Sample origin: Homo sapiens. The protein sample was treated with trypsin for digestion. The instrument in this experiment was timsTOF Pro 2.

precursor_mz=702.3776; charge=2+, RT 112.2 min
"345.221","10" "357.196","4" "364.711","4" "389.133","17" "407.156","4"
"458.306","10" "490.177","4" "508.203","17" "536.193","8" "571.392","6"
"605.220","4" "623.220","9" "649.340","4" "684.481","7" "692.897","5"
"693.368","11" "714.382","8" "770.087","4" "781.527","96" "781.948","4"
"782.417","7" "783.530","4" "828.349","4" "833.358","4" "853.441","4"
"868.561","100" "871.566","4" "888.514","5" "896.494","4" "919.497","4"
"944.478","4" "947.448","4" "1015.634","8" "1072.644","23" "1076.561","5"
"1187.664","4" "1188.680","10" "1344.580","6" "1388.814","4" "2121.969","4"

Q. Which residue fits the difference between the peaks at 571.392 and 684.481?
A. The gap is 113.089, which matches leucine or isoleucine (L/I), residue mass 113.084.

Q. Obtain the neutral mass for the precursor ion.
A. 1402.741 Da, calculated as (m/z − 1.00728) × 2.

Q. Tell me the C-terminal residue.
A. R = arginine.

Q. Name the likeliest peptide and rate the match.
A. DTDGFSPLLLAVR (99%)

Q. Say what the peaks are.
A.
345.221 y3
458.306 y4
571.392 y5
684.481 y6
781.527 y7
868.561 y8
1015.634 y9
1072.644 y10
1187.664 y11
389.133 b4
536.193 b5
623.220 b6
833.358 b8
605.220 b6-H2O
508.203 a5
693.368 parent-H2O^2+
407.156 DGFS internal

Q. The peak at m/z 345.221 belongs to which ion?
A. Ion: y3. m/z: 345.221. Corresponds to the last 3 residues (AVR), charge 1+.

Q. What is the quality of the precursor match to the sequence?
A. The calculated value is m/z 702.3801, and the resulting error is -3.5 ppm.